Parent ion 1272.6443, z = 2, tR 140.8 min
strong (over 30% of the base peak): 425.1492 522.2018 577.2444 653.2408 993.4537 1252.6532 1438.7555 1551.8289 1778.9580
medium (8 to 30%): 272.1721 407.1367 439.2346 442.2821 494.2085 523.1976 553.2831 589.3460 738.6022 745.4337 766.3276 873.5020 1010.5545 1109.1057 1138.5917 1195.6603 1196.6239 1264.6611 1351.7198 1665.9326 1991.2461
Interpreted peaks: 272.1721: y2; 407.1367: b4-18; 425.1492: b4; 439.2346: internal PPMI; 442.2821: y4; 494.2085: a5; 522.2018: b5; 553.2831: internal PPMIN; 589.3460: y5; 653.2408: b6; 745.4337: y7; 766.3276: b7; 873.5020: y8; 993.4537: b9; 1010.5545: y9; 1109.1057: y21^2+; 1252.6532: y12; 1351.7198: y13; 1438.7555: y14; 1551.8289: y15; 1778.9580: y17
Sequence: C[Pyro-carbamidomethyl]PSPPMINLISVGGQHQGVFGLPR (prob. 0.70) or another sequence or form (prob. 0.30)
Measured neutral mass: 2543.274 Da

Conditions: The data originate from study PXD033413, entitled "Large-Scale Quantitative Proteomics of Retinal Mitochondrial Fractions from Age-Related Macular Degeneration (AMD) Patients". organism=Homo sapiens. Experimental condition: material: retinal pigment epithelium, organelle-enriched fraction; clinical group: early AMD (Minnesota Grading System stage 2). The peptides result from digestion with trypsin. Acquisition was done on Orbitrap Fusion Lumos.